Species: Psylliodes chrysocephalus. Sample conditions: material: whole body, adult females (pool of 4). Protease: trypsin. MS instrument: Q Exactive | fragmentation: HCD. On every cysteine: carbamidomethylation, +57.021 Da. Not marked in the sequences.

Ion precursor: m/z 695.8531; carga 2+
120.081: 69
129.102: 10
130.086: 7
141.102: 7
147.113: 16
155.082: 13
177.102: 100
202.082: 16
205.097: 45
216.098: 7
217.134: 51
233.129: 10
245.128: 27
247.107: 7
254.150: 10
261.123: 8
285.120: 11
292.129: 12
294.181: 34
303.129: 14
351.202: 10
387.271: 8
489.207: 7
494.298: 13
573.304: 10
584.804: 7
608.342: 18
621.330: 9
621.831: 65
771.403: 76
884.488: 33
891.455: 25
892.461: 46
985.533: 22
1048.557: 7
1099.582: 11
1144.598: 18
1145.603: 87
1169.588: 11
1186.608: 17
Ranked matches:
- GFSNTIYNSIFK 0.99
Mods: none; Theoretical neutral mass: 1389.6929 Da; Precursor error: -0.9 ppm; Bond coverage: 9 of 11; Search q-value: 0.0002; Precursor neutral mass: 1389.692 Da
Fragment annotation:
* 120.081 = imm F
* 129.102 = y1-H2O
* 130.086 = y1-NH3
* 147.113 = y1
* 177.102 = a2
* 202.082 = int. SN
* 205.097 = b2
* 216.098 = int. NT
* 285.120 = int. SNT-H2O
* 292.129 = b3
* 294.181 = y2
* 303.129 = int. SNT
* 489.207 = b5-H2O
* 494.298 = y4
* 584.804 = y10-H2O^2+
* 608.342 = y5
* 771.403 = y6
* 884.488 = y7
* 985.533 = y8
* 1099.582 = y9
* 1169.588 = y10-NH3
* 1186.608 = y10